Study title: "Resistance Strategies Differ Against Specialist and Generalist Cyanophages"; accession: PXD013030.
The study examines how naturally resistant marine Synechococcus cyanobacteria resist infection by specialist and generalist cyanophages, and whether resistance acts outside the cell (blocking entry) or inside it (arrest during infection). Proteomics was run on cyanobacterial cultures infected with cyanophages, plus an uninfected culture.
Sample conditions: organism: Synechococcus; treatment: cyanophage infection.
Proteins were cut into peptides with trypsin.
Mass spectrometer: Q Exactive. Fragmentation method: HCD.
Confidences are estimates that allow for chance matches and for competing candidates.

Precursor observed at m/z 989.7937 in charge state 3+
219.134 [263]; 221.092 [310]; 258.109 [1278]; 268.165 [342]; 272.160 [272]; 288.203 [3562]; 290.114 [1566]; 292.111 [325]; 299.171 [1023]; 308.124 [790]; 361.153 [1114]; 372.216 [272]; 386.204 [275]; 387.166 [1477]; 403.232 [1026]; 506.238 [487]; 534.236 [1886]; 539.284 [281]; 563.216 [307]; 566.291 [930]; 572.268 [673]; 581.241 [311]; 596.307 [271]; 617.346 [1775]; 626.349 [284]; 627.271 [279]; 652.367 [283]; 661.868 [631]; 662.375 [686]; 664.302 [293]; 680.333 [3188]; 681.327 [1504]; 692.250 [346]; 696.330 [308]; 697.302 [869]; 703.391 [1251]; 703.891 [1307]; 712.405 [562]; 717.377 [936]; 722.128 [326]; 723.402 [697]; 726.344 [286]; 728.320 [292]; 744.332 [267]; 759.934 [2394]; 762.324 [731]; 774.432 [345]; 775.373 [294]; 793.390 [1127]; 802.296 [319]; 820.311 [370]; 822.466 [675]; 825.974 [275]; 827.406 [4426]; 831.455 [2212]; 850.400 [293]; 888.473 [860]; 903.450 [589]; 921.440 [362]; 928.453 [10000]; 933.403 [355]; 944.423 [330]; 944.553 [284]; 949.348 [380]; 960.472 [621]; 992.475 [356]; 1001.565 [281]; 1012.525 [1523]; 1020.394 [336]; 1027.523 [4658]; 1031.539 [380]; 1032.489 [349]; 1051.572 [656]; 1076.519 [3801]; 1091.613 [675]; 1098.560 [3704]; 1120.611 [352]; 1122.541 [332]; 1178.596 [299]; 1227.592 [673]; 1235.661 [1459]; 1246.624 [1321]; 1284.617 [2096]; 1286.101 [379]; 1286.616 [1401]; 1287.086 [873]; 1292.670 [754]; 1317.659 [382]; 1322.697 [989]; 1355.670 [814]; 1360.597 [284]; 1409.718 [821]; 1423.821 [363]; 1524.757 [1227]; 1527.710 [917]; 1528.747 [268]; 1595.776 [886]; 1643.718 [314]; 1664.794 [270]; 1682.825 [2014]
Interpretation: GYSAW(ox)VLGAAEGFDGDAGEAVTFNYDLR (confidence 40%)
Measured neutral mass: 2966.359 Da
Interpreted peaks:
288.203  y2
403.232  y3
566.291  y4
680.333  y5
827.406  y6
928.453  y7
1027.523  y8
1098.560  y9
1227.592  y10
1284.617  y11
1355.670  y12
1527.710  y14
221.092  b2
308.124  b3
581.241  b5
793.390  b7
850.400  b8
921.440  b9
992.475  b10
386.204  y3-NH3
1286.101  y24-H2O++
290.114  b3-H2O
361.153  b4-H2O
563.216  b5-H2O
775.373  b7-H2O
903.450  b9-H2O
258.109  internal AEG
272.160  internal AVT